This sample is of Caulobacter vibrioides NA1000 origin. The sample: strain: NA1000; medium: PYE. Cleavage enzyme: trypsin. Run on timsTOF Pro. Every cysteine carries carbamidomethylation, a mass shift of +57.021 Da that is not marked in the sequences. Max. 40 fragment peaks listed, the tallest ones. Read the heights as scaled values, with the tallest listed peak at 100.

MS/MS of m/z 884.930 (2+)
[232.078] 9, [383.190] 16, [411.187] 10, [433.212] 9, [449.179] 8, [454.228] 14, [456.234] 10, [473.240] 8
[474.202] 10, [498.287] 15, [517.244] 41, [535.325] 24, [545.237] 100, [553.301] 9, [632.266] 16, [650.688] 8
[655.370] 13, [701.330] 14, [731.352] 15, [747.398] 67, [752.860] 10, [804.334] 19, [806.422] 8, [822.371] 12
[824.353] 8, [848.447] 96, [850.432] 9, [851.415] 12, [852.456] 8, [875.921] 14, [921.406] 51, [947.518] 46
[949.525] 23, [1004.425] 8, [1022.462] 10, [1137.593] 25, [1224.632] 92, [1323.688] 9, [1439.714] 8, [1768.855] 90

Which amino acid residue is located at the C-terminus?
Lysine (K)

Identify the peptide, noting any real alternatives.
ACVDVSW[Trp->Kynurenin]VTPDFLAGK, probability 90%

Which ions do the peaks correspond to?
535.325  y5
747.398  y7 +PD
848.447  y8 +T
947.518  y9 +V
1137.593  y10 +W[Trp->Kynurenin]
1224.632  y11 +S
1323.688  y12 +V
232.078  b2 +AC
545.237  b5 +VDV
632.266  b6 +S
921.406  b8 +W[Trp->Kynurenin]V
1022.462  b9 +T
804.334  b7-H2O
517.244  a5
875.921  prec-H2O(2+)
1768.855  prec
473.240  int PDFL
474.202  int CVDV

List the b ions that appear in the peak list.
b2, b5, b6, b8 and b9.

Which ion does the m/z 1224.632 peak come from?
m/z 1224.632 is labelled y11, which refers to the last 11 residues (SWVTPDFLAGK), charge 1+.

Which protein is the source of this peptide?
TonB-dependent outer membrane receptor (CCNA_01155, A0A0H3C8S1), residues 494 to 509.

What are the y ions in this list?
y5, y7, y8, y9, y10, y11 and y12.